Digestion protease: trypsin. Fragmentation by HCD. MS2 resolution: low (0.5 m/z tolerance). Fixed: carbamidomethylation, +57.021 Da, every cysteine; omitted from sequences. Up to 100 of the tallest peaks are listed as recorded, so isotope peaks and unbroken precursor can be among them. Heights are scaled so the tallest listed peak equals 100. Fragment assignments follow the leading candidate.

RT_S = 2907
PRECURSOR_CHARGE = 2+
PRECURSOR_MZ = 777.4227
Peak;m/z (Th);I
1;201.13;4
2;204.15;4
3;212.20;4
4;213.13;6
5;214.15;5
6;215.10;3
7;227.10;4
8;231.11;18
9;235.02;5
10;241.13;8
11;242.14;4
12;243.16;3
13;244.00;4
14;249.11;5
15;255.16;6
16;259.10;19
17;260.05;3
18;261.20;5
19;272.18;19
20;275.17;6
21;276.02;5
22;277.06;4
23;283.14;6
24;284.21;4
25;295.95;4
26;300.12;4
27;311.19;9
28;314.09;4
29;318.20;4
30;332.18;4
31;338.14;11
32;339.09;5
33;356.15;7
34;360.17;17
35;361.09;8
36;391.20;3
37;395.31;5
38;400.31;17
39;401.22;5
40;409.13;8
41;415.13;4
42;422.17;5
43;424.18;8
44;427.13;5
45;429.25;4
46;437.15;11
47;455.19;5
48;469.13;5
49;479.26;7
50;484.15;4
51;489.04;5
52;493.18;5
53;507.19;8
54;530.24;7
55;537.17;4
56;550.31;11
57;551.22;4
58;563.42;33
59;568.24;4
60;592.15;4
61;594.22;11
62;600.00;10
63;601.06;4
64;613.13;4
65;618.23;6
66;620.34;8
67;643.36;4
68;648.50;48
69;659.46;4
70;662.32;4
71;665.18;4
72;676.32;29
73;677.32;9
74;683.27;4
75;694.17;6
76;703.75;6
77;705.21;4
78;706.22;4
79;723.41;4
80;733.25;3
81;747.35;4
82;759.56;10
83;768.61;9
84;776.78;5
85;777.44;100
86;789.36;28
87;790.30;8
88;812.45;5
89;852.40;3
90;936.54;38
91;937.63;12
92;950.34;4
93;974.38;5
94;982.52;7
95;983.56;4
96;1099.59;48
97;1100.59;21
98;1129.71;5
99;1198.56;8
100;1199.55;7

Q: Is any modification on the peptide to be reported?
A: No modifications to list.

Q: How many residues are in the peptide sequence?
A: It has 12 residues.

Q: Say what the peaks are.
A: {"272.18": "y2", "400.31": "y3", "563.42": "y4", "676.32": "y5", "789.36": "y6", "395.31": "y6++", "936.54": "y7", "1099.59": "y8", "550.31": "y8++", "1198.56": "y9", "600.00": "y9++", "648.50": "y10++", "259.10": "b2", "356.15": "b3", "455.19": "b4", "618.23": "b5", "255.16": "y2-NH3", "241.13": "b2-H2O", "338.14": "b3-H2O", "437.15": "b4-H2O", "747.35": "b6-H2O", "231.11": "a2", "427.13": "a4", "768.61": "p-H2O++", "401.22": "y3 isotope", "677.32": "y5 isotope", "790.30": "y6 isotope", "937.63": "y7 isotope", "1100.59": "y8 isotope", "1199.55": "y9 isotope"}

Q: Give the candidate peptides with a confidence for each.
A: EEPVYFLLYKPR [firm, 99%]